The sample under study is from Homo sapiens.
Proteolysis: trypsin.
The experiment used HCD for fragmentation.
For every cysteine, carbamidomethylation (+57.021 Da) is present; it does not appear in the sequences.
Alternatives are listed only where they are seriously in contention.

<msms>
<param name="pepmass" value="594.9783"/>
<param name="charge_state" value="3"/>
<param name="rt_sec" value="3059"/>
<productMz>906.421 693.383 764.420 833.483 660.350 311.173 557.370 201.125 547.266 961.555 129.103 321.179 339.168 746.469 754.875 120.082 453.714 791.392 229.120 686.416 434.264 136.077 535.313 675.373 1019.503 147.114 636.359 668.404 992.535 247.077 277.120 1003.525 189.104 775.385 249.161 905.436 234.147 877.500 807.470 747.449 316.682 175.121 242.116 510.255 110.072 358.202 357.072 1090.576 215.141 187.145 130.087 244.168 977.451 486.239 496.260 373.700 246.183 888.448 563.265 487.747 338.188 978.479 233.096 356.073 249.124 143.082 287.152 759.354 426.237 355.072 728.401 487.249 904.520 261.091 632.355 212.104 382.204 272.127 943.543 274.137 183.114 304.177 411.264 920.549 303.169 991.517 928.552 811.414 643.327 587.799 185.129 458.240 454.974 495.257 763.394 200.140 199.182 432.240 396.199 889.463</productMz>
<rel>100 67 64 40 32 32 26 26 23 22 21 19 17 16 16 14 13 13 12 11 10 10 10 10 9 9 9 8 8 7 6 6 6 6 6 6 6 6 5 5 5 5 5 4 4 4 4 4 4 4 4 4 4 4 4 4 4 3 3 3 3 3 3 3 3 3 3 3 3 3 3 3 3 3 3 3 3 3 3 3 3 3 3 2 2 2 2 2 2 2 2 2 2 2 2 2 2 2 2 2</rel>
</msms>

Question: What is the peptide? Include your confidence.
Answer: FRQDLMN(+0.98)IAGTTLSSK, probability 99%

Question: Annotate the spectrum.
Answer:
120.082 → imm. F
129.103 → y1-18
130.087 → y1-17
147.114 → y1
183.114 → int(LS-18)
185.129 → int(IA)
187.145 → int(TL-28)
201.125 → int(LS)
215.141 → int(TL)
229.120 → int(DL)
234.147 → y2
247.077 → int(MN(+0.98))
274.137 → b4^2
287.152 → b2-17
303.169 → y3-18
304.177 → b2
321.179 → y3
338.188 → y7-18^2
396.199 → b6^2
432.240 → b3
434.264 → y4
453.714 → b7^2
510.255 → b8^2
535.313 → y5
547.266 → b4
632.355 → a5
636.359 → y6
643.327 → b5-17
660.350 → b5
675.373 → y7-18
693.383 → y7
763.394 → a6
764.420 → y8
791.392 → b6
877.500 → y9
906.421 → b7
992.535 → y10
1019.503 → b8

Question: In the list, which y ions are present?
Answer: y1, y2, y3, y4, y5, y6, y7, y8, y9 and y10.

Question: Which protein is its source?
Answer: T-complex protein 1 subunit beta (CCT2, P78371), residues 155 to 170.

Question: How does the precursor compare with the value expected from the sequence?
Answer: Calculation gives m/z 594.9733, hence an error of +8.3 ppm.